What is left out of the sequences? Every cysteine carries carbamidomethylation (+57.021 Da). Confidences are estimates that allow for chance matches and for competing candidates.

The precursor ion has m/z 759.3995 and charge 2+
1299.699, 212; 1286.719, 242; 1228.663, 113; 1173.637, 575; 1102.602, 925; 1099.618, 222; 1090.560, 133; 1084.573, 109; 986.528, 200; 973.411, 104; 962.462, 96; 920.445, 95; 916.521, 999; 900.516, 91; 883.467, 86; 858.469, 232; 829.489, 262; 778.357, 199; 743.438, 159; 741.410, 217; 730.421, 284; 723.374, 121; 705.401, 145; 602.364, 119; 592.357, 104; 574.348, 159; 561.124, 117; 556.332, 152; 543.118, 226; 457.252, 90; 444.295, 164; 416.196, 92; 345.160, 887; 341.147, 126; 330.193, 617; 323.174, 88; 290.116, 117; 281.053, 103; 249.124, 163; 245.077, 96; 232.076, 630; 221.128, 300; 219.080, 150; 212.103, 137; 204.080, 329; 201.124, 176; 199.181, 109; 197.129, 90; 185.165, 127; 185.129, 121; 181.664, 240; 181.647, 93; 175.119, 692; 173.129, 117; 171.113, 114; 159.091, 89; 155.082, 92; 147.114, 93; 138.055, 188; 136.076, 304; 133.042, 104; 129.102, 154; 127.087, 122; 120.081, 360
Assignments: 175.12 (y1 +R) | 602.36 (y6) | 730.42 (y7 +Q) | 829.49 (y8 +V) | 916.52 (y9 +S) | 1102.60 (y10 +W) | 1173.64 (y11 +A) | 1286.72 (y12 +L) | 232.08 (b2 +CA) | 345.16 (b3 +L) | 416.20 (b4 +A) | 133.04 (a1) | 204.08 (a2) | 185.13 (internal AL) | 159.09 (imm(W))
Call: CALAWSVQTAALAR 99%
Modified residues: only the fixed ones
Calculated mass: 1516.7820 Da
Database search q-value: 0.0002
Taxon: Mycobacterium tuberculosis
Residues the ladder does not order: C1-A2, T9-A13

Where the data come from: The sample under study is from Mycobacterium tuberculosis H37Rv. The digestion used trypsin. MS used: Orbitrap Eclipse.